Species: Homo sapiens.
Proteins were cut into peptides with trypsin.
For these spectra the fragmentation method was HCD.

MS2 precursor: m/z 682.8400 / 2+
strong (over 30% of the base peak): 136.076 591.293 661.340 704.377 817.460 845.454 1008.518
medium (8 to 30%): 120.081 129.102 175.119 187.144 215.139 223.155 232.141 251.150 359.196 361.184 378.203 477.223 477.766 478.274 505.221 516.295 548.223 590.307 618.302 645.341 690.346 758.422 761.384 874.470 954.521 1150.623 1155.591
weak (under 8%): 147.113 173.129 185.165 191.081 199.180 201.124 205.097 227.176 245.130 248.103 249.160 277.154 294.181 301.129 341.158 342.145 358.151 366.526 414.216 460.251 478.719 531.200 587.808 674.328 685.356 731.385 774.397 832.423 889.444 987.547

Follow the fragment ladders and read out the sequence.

The neutral mass of the precursor (m/z 682.8400, 2+) is 1363.665 Da.

y series | from C-terminus | start H2O + H+ (19.018):
y1 175.119: +156.101 = R
y2 232.141: +57.022 = G
y3 361.184: +129.043 = E
y4 460.251: +99.067 = V
y5 591.293: +131.042 = M
y6 704.377: +113.084 = L/I
y7 817.460: +113.083 = L/I
y8 954.521: +137.061 = H
Step from the last y ion to MH+: 410.15 = an unassigned stretch

Reading the b ions from the N-terminus, with a proton (1.007) as the start:
b1 191.081: +190.074 = F with the terminal +43.01
b2 248.103: +57.022 = G
b4 548.223: +300.120 = a gap (could be H + Y, or N + W, in either order)
b6 774.397: +226.174 = a mass that would fit L/I + L/I

The complement of y 954.521 lies 163.06 from b 248.103: Y

The matched peptide reads [Carbamyl]-FGYHIIMVEGR and has a calculated mass of 1363.671 Da. The masses do not tell L from I, so that choice is not read from the ladders.

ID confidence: 0.90
Explained peaks:
175.119	y1
232.141	y2
361.184	y3
460.251	y4
591.293	y5
704.377	y6
817.460	y7
954.521	y8
477.766	y8^2
587.808	y10^2
191.081	b1
248.103	b2
548.223	b4
774.397	b6
674.328	parent-17^2
199.180	int(II-28)
223.155	int(HI-28)
227.176	int(II)
245.130	int(IM)
251.150	int(HI)
301.129	int(YH)
358.151	int(GYH)
414.216	int(YHI)
120.081	F immonium
136.076	Y immonium